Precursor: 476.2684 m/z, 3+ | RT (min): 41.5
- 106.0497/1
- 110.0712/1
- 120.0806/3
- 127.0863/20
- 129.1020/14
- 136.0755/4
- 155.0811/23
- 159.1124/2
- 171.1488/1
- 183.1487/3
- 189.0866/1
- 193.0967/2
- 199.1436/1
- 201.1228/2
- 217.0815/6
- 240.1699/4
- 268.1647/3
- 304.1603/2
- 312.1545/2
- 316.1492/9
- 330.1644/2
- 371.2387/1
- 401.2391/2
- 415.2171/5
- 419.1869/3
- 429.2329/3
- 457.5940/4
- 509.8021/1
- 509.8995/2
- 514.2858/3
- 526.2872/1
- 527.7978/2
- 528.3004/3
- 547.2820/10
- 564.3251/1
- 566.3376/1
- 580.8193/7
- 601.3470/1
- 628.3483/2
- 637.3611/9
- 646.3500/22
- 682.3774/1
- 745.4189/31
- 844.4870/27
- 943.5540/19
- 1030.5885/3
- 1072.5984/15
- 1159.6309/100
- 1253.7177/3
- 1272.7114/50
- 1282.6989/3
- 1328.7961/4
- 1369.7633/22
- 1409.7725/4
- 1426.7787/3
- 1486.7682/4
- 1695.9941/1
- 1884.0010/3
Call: GPISEVVVVKDRE
Confidence: high, 99%
Other possibilities: nothing close
Mods: none | Elemental formula: C62H107N17O21 | Error: +0.4 ppm | Share of listed intensity explained: 81% | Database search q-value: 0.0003 | From protein: RNA binding motif protein 3 (RBM3, F6RBQ9) | Location: 30-42 | Residues whose order the peaks leave open: R12-E13
Peak annotations: 1159.63 (y(10)+) | 1272.71 (y(11)+) | 745.42 (y(6)+) | 844.49 (y(7)+) | 155.08 (b(2)+) | 646.35 (y(5)+) | 1369.76 (y(12)+) | 127.09 (a(2)+) | 943.55 (y(8)+) | 1072.60 (y(9)+) | 547.28 (y(4)+) | 316.15 (internal-SEV) | 217.08 (internal-SE) | 415.22 (internal-SEVV) | 240.17 (a(3)+) | 419.19 (y(3)+) | 1426.78 (parent+) | 268.16 (b(3)+) | 429.23 (internal-ISEV) | 201.12 (internal-IS) | 527.80 (y(9)-H2O++) | 304.16 (y(2)+) | 330.16 (internal-ISE) | 312.15 (internal-ISE-H2O) | 189.09 (internal-SE-CO) | 682.38 (b(7)+) | 199.14 (internal-VV) | 171.15 (internal-VV-CO) | 526.29 (internal-PISEV)

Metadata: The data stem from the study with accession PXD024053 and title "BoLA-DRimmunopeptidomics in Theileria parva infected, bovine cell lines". The sample comes from Bos taurus. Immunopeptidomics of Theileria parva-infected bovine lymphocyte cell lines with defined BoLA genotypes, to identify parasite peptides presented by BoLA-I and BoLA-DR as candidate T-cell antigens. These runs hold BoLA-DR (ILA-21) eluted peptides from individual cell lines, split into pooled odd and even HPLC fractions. Data were acquired on peptides that had not been treated with a protease.